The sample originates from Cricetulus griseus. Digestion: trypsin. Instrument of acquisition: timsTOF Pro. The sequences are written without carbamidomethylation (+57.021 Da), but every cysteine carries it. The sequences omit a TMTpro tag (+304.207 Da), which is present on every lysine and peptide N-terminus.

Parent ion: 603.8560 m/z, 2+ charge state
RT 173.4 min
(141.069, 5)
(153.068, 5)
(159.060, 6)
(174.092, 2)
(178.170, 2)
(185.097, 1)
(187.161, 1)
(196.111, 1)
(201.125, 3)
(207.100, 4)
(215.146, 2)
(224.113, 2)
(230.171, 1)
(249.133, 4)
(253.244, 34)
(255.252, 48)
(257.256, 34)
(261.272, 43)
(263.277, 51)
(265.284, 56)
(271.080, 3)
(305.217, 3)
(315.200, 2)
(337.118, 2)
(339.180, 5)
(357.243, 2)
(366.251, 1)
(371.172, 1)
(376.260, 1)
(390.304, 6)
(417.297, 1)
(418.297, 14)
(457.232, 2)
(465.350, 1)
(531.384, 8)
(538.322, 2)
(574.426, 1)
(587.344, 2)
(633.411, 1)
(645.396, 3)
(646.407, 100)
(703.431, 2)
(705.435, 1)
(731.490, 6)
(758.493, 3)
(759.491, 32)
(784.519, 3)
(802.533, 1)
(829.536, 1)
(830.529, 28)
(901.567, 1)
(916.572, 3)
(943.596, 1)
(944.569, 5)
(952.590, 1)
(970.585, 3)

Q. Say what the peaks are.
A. 418.297 is b1 +I, 531.384 is b2 +L, 646.407 is b3 +D, 759.491 is b4 +I, 830.529 is b5 +A, 944.569 is b6 +N, 390.304 is a1, 802.533 is a5, 916.572 is a6

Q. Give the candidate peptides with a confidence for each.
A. ILDIANML
Reliability: 0.95

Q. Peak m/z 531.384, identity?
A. m/z 531.384 is assigned as b2, that is, the first 2 residues (IL), charge 1+.

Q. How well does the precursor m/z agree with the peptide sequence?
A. The calculated m/z equals 603.8580; accordingly, the error equals -3.3 ppm.